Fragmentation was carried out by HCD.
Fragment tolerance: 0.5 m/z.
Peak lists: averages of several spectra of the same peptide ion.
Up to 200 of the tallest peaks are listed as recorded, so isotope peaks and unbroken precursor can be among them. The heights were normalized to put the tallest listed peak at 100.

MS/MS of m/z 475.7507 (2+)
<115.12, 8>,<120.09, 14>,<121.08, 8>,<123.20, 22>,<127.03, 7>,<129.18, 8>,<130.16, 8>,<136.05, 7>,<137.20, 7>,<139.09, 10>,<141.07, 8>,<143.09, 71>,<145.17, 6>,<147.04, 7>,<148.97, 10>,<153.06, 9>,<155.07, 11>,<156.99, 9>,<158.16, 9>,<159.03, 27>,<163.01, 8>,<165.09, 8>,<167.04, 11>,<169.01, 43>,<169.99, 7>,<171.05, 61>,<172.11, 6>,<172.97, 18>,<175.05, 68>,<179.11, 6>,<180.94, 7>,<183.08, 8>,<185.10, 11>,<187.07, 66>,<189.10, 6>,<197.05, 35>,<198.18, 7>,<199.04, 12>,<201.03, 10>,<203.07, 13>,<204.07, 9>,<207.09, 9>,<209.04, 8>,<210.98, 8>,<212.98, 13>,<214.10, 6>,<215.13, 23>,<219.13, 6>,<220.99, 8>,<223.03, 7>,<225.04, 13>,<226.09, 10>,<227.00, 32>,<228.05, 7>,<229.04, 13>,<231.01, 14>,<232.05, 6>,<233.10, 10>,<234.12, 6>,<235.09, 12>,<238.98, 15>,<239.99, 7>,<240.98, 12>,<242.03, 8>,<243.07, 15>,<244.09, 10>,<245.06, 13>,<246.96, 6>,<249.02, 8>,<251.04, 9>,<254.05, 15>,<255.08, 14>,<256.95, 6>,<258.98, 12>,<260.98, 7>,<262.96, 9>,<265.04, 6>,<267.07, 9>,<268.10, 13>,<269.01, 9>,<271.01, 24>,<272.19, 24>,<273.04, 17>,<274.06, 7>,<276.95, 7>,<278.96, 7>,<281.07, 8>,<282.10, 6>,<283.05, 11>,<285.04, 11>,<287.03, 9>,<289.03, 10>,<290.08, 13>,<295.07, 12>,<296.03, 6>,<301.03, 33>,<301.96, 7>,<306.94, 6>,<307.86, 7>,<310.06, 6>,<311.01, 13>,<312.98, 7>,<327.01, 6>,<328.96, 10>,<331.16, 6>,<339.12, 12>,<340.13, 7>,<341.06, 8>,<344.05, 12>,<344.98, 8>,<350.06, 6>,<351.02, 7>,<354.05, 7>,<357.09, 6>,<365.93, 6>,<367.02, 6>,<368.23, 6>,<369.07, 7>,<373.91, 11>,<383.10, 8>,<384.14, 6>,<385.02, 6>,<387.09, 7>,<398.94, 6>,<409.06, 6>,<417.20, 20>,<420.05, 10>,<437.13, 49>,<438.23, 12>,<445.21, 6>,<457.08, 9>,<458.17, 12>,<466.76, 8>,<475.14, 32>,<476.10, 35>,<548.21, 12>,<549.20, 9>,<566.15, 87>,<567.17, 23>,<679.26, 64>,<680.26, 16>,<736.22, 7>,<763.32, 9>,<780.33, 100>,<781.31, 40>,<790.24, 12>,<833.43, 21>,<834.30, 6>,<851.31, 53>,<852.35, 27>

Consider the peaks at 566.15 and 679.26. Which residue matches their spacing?
The interval measures 113.11 and matches leucine or isoleucine (L/I), residue mass 113.08.

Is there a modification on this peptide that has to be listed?
No, nothing to report.

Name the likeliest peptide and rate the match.
VATLEFDR 99%

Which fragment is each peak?
175.05 = y(1), 290.08 = y(2), 437.13 = y(3), 566.15 = y(4), 679.26 = y(5), 780.33 = y(6), 851.31 = y(7), 171.05 = b(2), 156.99 = y(1)-H2O, 548.21 = y(4)-H2O, 763.32 = y(6)-NH3, 153.06 = b(2)-H2O, 254.05 = b(3)-H2O, 143.09 = a(2), 120.09 = immonium F, 438.23 = y(3) isotope, 567.17 = y(4) isotope, 680.26 = y(5) isotope, 781.31 = y(6) isotope, 852.35 = y(7) isotope

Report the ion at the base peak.
Peak at m/z 780.33, assigned y(6): the last 6 residues (TLEFDR), charge 1+.

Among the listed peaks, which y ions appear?
y1, y2, y3, y4, y5, y6 and y7.

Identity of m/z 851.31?
m/z 851.31, ion y(7), the last 7 residues (ATLEFDR), charge 1+.